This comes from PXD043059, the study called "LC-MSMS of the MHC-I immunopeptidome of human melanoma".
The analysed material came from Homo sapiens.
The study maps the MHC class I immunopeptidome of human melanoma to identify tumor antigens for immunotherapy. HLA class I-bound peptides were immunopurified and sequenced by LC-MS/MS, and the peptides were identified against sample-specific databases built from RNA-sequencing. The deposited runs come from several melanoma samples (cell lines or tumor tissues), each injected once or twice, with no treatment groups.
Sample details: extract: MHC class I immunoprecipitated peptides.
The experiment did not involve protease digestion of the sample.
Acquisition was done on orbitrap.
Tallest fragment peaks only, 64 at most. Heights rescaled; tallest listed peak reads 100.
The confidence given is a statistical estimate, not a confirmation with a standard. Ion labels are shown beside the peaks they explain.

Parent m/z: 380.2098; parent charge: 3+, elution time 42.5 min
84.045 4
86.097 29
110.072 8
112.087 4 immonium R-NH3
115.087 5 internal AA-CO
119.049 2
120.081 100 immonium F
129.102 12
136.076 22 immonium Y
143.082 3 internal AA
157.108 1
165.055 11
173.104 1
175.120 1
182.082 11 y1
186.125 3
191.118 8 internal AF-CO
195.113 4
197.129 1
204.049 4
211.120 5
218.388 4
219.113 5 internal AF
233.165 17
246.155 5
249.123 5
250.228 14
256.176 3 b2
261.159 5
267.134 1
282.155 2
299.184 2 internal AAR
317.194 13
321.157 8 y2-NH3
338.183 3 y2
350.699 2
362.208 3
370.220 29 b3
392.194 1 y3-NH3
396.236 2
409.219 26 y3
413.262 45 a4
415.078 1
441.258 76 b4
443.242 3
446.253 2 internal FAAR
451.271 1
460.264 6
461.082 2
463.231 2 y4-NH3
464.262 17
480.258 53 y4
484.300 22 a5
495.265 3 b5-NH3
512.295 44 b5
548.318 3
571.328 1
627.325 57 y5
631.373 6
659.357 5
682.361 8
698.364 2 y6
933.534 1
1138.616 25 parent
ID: RVNAAFAARY (near certain, 99%)
Monoisotopic mass: 1137.6043 Da
Share of listed intensity explained: 72%
Bond coverage: 8 of 9
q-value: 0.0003
Protein match: Protein KRI1 homolog (KRI1, Q8N9T8)
Measured neutral mass: 1137.608 Da
Order taken from the database: R1-V2